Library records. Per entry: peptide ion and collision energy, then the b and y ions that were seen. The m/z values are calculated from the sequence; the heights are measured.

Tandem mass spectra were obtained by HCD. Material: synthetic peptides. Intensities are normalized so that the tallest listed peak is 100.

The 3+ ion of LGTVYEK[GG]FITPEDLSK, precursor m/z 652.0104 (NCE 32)
{688.351, 100} "y6",
{789.399, 74} "y7",
{902.483, 24} "y8",
{344.679, 20} "y6^2",
{1049.551, 18} "y9",
{272.160, 14} "b3",
{1052.541, 14} "b8",
{462.256, 12} "y4",
{171.113, 11} "b2",
{234.145, 9} "y2",
{347.229, 9} "y3",
{591.298, 9} "y5",
{395.203, 6} "y7^2",
{646.348, 6} "y10^2",
{792.401, 6} "y12^2",
{147.113, 5} "y1",
{1291.689, 5} "y10",
{905.473, 4} "b7",
{371.229, 2} "b4",
{1420.732, 2} "y11"

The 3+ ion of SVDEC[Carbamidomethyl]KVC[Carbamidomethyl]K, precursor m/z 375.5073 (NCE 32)
{307.143, 100} "y2",
{406.212, 61} "y3",
{147.113, 54} "y1",
{694.337, 54} "y5",
{469.707, 50} "y7^2",
{347.672, 45} "y5^2",
{187.108, 33} "b2",
{534.307, 32} "y4",
{412.194, 10} "y6^2",
{823.380, 8} "y6",
{938.407, 8} "y7",
{519.241, 4} "y8^2",
{267.657, 3} "y4^2",
{302.135, 2} "b3"

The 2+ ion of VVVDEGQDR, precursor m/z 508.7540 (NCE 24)
{818.364, 100} "y7",
{199.144, 57} "b2",
{719.295, 36} "y6",
{409.686, 15} "y7^2",
{604.269, 12} "y5",
{475.226, 10} "y4",
{298.213, 6} "b3",
{917.432, 6} "y8",
{459.220, 4} "y8^2",
{413.239, 2} "b4",
{175.119, 1} "y1"

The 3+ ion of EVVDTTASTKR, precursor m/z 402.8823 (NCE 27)
{440.230, 100} "y8^2",
{489.764, 47} "y9^2",
{382.717, 42} "y7^2",
{562.331, 26} "y5",
{491.294, 22} "y4",
{663.378, 19} "y6",
{332.193, 17} "y6^2",
{764.426, 9} "y7",
{879.453, 7} "y8",
{175.119, 5} "y1",
{229.118, 5} "b2",
{404.262, 5} "y3",
{281.669, 4} "y5^2",
{246.150, 2} "y4^2",
{303.214, 2} "y2",
{539.299, 1} "y10^2"

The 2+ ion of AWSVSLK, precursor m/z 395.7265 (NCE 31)
{533.329, 100} "y5",
{347.229, 39} "y3",
{147.113, 24} "y1",
{258.124, 20} "b2",
{260.197, 15} "y2",
{719.409, 13} "y6",
{446.297, 7} "y4",
{345.156, 2} "b3"

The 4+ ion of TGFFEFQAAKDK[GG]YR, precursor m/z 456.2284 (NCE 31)
{483.262, 100} "y7^2",
{695.347, 46} "y4",
{447.743, 39} "y6^2",
{412.225, 35} "y5^2",
{306.145, 33} "b3",
{547.291, 24} "y8^2",
{582.256, 23} "b5",
{580.320, 22} "y3",
{620.825, 20} "y9^2",
{823.442, 17} "y5",
{453.213, 14} "b4",
{685.347, 13} "y10^2",
{758.881, 11} "y11^2",
{894.479, 11} "y6",
{159.076, 10} "b2",
{175.119, 9} "y1",
{338.182, 9} "y2",
{965.516, 7} "y7",
{729.324, 4} "b6",
{414.219, 1} "y9^3"

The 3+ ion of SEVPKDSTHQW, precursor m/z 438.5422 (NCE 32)
{499.738, 100} "y8^2",
{217.082, 97} "b2",
{773.321, 41} "y6",
{205.097, 36} "y1",
{901.416, 31} "y7",
{451.212, 20} "y7^2",
{470.215, 19} "y3",
{998.469, 19} "y8",
{549.272, 15} "y9^2",
{333.156, 12} "y2",
{658.294, 10} "y5"

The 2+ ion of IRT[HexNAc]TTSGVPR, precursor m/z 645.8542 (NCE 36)
{1019.537, 100} "b8",
{1021.516, 78} "y8",
{272.172, 77} "y2",
{175.119, 66} "y1",
{717.389, 24} "y7",
{589.312, 23} "y9^2",
{920.468, 21} "b7",
{616.341, 20} "y6",
{270.192, 19} "b2",
{515.294, 16} "y5"